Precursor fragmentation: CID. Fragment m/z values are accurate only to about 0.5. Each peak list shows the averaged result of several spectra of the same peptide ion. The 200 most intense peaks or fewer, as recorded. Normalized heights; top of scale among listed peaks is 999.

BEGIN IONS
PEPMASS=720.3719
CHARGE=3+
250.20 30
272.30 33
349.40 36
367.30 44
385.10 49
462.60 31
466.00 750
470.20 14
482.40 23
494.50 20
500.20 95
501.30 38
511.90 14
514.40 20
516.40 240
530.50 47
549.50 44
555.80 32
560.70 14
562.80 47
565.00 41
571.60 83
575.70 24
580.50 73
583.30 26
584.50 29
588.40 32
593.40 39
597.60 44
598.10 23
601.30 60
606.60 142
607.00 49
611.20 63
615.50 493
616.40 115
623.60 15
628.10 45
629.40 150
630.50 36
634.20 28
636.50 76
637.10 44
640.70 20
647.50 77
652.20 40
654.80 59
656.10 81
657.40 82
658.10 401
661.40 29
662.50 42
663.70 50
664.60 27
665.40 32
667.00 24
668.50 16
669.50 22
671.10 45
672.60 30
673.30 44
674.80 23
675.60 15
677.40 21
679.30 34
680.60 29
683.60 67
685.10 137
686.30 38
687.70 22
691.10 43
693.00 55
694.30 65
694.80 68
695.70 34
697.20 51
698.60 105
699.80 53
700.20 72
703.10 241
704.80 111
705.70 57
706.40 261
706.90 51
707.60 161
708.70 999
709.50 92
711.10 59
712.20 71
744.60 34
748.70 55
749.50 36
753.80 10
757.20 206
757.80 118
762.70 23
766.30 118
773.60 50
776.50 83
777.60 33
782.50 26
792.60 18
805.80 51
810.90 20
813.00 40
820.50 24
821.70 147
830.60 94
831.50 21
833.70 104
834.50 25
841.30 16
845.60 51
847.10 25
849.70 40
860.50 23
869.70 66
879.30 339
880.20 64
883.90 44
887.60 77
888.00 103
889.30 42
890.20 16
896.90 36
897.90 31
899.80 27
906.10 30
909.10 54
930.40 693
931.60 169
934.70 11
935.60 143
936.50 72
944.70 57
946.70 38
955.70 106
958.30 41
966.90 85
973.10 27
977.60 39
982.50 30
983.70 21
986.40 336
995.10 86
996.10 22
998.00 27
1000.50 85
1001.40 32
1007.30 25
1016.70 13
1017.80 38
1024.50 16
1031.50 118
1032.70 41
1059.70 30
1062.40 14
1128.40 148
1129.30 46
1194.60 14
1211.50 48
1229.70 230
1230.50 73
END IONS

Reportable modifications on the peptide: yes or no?
Nope.

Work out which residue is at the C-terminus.
Lysine, i.e. K.

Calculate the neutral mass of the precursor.
2158.094 Da, the result of (m/z minus 1.00728) times 3.

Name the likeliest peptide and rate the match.
AVTLDESGGGLQTPGGGLSLVCK
Match confidence: high

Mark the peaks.
- 776.50: y8
- 930.40: y10
- 466.00: y10(2+)
- 1031.50: y11
- 516.40: y11(2+)
- 766.30: y17(2+)
- 830.60: y18(2+)
- 888.00: y19(2+)
- 995.10: y21(2+)
- 385.10: b4
- 500.20: b5
- 629.40: b6
- 1000.50: b11
- 1128.40: b12
- 1229.70: b13
- 615.50: b13(2+)
- 955.70: b21(2+)
- 935.60: y20-H2O(2+)
- 501.30: b5 isotope
- 630.50: b6 isotope
- 777.60: y8 isotope
- 931.60: y10 isotope
- 1001.40: b11 isotope
- 1032.70: y11 isotope
- 1129.30: b12 isotope
- 1230.50: b13 isotope

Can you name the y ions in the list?
y8, y10, y11, y17, y18, y19 and y21.

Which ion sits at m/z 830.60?
Peak m/z 830.60 -> y18(2+): the last 18 residues (ESGGGLQTPGGGLSLVCK), charge 2+.

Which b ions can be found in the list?
b4, b5, b6, b11, b12, b13 and b21.